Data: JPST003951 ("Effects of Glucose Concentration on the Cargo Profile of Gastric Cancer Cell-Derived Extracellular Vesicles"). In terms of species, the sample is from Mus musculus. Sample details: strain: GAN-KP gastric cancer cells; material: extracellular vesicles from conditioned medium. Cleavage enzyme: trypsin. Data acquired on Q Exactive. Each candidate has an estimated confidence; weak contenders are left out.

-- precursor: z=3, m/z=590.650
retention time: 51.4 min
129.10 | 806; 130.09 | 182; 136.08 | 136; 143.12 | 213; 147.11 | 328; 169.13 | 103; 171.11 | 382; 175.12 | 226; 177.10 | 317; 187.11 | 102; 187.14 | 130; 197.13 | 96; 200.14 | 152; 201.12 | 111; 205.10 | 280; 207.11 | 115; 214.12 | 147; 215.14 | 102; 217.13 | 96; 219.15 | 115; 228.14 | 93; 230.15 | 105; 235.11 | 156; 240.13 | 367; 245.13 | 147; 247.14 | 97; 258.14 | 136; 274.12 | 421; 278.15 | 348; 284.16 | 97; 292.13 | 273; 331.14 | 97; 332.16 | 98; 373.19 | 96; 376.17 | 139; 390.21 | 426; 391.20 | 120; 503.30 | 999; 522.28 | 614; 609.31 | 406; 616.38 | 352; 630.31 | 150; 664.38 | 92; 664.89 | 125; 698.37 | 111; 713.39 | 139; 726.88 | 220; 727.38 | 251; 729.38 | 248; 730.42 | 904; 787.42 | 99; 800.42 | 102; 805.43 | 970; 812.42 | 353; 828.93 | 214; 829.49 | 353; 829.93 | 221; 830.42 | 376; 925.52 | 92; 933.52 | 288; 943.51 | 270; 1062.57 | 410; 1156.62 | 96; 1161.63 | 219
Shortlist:
- LGFGSFVEKPVSPFMK 0.99
PTMs: none | Elemental formula: C85H128N18O21S | Matched intensity: 48% | Cleavages seen: 12 of 15 | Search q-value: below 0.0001 | Precursor neutral mass: 1768.928 Da
Matched peaks:
129.10 | 806 [y1-H2O]; 130.09 | 182 [y1-NH3]; 136.08 | 136 [n/a]; 143.12 | 213 [a2]; 147.11 | 328 [y1]; 169.13 | 103 [n/a]; 171.11 | 382 [b2]; 175.12 | 226 [n/a]; 177.10 | 317 [n/a]; 187.11 | 102 [n/a]; 187.14 | 130 [n/a]; 197.13 | 96 [n/a]; 200.14 | 152 [n/a]; 201.12 | 111 [n/a]; 205.10 | 280 [n/a]; 207.11 | 115 [n/a]; 214.12 | 147 [n/a]; 215.14 | 102 [n/a]; 217.13 | 96 [n/a]; 219.15 | 115 [n/a]; 228.14 | 93 [n/a]; 230.15 | 105 [n/a]; 235.11 | 156 [n/a]; 240.13 | 367 [n/a]; 245.13 | 147 [n/a]; 247.14 | 97 [n/a]; 258.14 | 136 [n/a]; 274.12 | 421 [int. FGS-H2O]; 278.15 | 348 [y2]; 284.16 | 97 [int. PVS]; 292.13 | 273 [int. FGS]; 331.14 | 97 [n/a]; 332.16 | 98 [int. SPF]; 373.19 | 96 [n/a]; 376.17 | 139 [int. PFM]; 390.21 | 426 [n/a]; 391.20 | 120 [int. GSFV]; 503.30 | 999 [n/a]; 522.28 | 614 [y4]; 609.31 | 406 [b6]; 616.38 | 352 [n/a]; 630.31 | 150 [n/a]; 664.38 | 92 [n/a]; 664.89 | 125 [n/a]; 698.37 | 111 [y12++]; 713.39 | 139 [n/a]; 726.88 | 220 [y13++]; 727.38 | 251 [y13++ M+1]; 729.38 | 248 [n/a]; 730.42 | 904 [n/a]; 787.42 | 99 [y7-H2O]; 800.42 | 102 [y14++]; 805.43 | 970 [y7]; 812.42 | 353 [b15++]; 828.93 | 214 [y15++]; 829.49 | 353 [n/a]; 829.93 | 221 [n/a]; 830.42 | 376 [n/a]; 925.52 | 92 [n/a]; 933.52 | 288 [y8]; 943.51 | 270 [n/a]; 1062.57 | 410 [b10]; 1156.62 | 96 [n/a]; 1161.63 | 219 [b11]